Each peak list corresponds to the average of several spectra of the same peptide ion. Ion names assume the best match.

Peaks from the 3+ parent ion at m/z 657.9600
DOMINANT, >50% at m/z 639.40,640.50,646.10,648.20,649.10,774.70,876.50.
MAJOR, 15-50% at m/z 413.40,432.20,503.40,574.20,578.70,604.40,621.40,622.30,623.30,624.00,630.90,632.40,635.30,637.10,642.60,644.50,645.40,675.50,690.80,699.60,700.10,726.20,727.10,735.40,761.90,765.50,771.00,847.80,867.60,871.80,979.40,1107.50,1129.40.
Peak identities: y_4 = 432.20, y_5 = 503.40, y_6 = 574.20, y_7 = 675.50, y_14++ = 774.70, y_15++ = 847.80, y_16++ = 876.50, b_9 = 1129.40, b_11++ = 649.10, b_12++ = 699.60, b_13++ = 735.40, b_14++ = 771.00, y_9-H2O++ = 413.40, y_14-H2O++ = 765.50, b_11-H2O++ = 640.50, b_12-H2O++ = 690.80, b_14-H2O++ = 761.90
Putative peptide: GYGFC(cam)EYHDPATAASAVR [high]
Monoisotopic mass: 1970.8581 Da | Matched intensity: 47% | Source protein: Uncharacterized RNA-binding protein C644.16 (SPAC644.16, Q9P6P7) | Protein positions: 47-64 | Species: Schizosaccharomyces pombe | Stretches of unproven order: G1-Y2, C5-D9, P10-A11, S15-R18

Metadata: Organism: Schizosaccharomyces pombe. Tandem mass spectra were obtained by CID. Low-resolution MS/MS; allow 0.5 m/z on fragment masses.